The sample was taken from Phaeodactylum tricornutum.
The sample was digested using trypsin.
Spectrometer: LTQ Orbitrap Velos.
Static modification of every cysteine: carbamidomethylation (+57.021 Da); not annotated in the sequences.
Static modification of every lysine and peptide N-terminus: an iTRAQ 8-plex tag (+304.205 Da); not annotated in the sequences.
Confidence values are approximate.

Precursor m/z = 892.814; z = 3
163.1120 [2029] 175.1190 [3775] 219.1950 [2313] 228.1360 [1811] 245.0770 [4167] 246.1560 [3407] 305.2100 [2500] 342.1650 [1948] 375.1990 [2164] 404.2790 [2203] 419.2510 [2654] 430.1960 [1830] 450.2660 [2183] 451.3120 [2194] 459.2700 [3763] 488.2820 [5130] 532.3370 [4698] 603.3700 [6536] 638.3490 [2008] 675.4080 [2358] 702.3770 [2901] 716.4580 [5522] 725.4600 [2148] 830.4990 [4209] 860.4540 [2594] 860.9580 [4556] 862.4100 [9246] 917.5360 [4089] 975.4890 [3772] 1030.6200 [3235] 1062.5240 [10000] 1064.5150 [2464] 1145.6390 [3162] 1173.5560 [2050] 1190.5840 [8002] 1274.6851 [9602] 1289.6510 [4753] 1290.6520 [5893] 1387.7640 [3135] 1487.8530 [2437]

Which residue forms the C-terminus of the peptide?
Arginine, R.

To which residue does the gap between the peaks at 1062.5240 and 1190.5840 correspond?
With a residue mass of 128.0586, glutamine (Q) matches the gap of 128.0600.

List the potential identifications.
NIALNSLDEIVQSLCVDIEAR (99%)

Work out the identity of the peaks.
m/z 175.1190: y1
m/z 228.1360: int(LN)
m/z 245.0770: int(DE)
m/z 246.1560: y2
m/z 305.2100: whole tag
m/z 375.1990: y3
m/z 419.2510: b1
m/z 430.1960: int(NSLD)
m/z 488.2820: y4
m/z 532.3370: b2
m/z 603.3700: b3
m/z 702.3770: y6
m/z 716.4580: b4
m/z 830.4990: b5
m/z 862.4100: y7
m/z 917.5360: b6
m/z 975.4890: y8
m/z 1030.6200: b7
m/z 1062.5240: y9
m/z 1145.6390: b8
m/z 1173.5560: y10-17
m/z 1190.5840: y10
m/z 1274.6851: b9
m/z 1289.6510: y11
m/z 1290.6520: y11 iso1
m/z 1387.7640: b10

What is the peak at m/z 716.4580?
The signal at m/z 716.4580 is annotated b4: the first 4 residues (NIAL), charge 1+.

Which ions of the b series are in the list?
b1, b2, b3, b4, b5, b6, b7, b8, b9 and b10.